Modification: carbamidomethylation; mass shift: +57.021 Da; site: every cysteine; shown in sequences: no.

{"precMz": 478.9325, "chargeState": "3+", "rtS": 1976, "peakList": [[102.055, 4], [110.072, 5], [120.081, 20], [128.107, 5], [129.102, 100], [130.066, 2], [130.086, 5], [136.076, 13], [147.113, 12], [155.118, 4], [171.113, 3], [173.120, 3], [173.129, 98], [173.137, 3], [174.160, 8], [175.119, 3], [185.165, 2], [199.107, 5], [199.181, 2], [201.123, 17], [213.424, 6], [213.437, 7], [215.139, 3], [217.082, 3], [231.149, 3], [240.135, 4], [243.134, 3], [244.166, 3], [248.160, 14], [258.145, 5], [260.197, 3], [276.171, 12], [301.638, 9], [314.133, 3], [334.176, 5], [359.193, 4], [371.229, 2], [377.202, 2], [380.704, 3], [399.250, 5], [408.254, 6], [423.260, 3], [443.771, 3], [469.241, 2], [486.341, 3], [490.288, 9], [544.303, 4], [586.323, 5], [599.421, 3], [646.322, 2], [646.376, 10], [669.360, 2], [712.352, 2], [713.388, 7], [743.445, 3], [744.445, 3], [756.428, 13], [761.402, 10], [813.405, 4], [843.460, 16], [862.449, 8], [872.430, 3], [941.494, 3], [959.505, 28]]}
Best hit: SLFKPTN(deam)GVLETK - firm
Modifications: deamidation on N7; Monoisotopic mass: 1433.7766 Da; Matched intensity: 67%; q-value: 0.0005; Source protein: Vitamin K-dependent protein S (pros1.L, A0A8J0UCB6); Species: Xenopus laevis; Measured neutral mass: 1433.776 Da; Order not shown by the fragments: S1-L2, G8-V9
Assigned peaks: {"E immonium": 102.055, "F immonium": 120.081, "y1-H2O": 129.102, "y1-NH3": 130.086, "y1": 147.113, "PT-CO internal": 171.113, "a2": 173.129, "PT internal": 199.107, "b2": 201.123, "LE-CO internal": 215.139, "TN(deam) internal": 217.082, "LE internal": 243.134, "y2": 248.160, "FK internal": 276.171, "PTN(deam) internal": 314.133, "y3-H2O": 359.193, "y3": 377.202, "y4": 490.288, "y10^2+": 544.303, "y6": 646.376, "y7": 761.402, "y8": 862.449, "y9-H2O": 941.494, "y9": 959.505}

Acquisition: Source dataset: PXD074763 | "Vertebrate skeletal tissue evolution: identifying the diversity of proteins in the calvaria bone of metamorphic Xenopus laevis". Source species: Xenopus laevis. Conditions of this sample: material: calvaria bone (frontoparietal); time: stage NF60 (metamorphic tadpole). The peptides come from proteins digested with trypsin. The fragmentation method was HCD, and the measurements were made on Q Exactive HF-X.